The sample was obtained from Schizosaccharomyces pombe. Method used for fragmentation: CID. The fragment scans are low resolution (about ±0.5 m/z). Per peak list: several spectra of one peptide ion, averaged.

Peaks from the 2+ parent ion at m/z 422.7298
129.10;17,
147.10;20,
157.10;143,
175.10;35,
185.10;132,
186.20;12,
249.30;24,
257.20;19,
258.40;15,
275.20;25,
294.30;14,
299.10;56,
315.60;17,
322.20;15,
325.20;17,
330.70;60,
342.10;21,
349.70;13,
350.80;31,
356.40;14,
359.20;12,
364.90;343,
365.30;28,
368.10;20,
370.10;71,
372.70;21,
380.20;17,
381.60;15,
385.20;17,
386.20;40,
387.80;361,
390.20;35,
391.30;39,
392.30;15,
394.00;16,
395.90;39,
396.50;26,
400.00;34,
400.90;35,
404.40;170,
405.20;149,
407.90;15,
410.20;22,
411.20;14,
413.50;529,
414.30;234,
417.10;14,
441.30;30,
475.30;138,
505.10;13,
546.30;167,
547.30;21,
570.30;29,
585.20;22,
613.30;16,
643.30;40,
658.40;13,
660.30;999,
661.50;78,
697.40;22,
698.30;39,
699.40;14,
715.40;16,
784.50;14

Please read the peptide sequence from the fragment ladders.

The precursor has m/z 422.7298 and charge 2+, which gives a neutral mass of 843.445 Da.

In the y series, reading runs from the C-terminus and begins at water plus a proton (19.018):
y1 147.10: +128.08 = K/Q
y2 275.20: +128.10 = K/Q
y4 475.30: +200.10 = a gap that could be A + E, or C + P, or L/I + S, or T + V
y5 546.30: +71.00 = A
y6 660.30: +114.00 = N
Spacing between the final y ion and MH+: 184.15 = a gap that could be A + L/I, or P + S

b ladder, starting at 1.007 for a proton, read from the N-terminus:
b2 185.10: +184.09 = a gap that could be A + L/I, or P + S
b3 299.10: +114.00 = N
b4 370.10: +71.00 = A
b5 441.30: +71.20 = A
b6 570.30: +129.00 = E
b7 698.30: +128.00 = K/Q
(MH+ - H2O) less the final b ion: 128.14 = K/Q

Sequence with mass gaps: [gap 184.09]NAAE(K/Q)(K/Q).

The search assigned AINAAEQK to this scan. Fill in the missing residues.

184.09: AI, 184.121 by calculation
Calculated mass 843.445 Da; observed 843.445 Da.

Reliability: firm
What each peak is: 660.30 (y6) | 413.50 (p-H2O^2) | 546.30 (y5) | 157.10 (a2) | 475.30 (y4) | 185.10 (b2) | 370.10 (b4) | 330.70 (y6^2) | 299.10 (b3) | 386.20 (y3-H2O) | 643.30 (y6-NH3) | 698.30 (b7) | 441.30 (b5) | 570.30 (b6) | 275.20 (y2) | 547.30 (y5 13C) | 147.10 (y1) | 699.40 (b7 13C)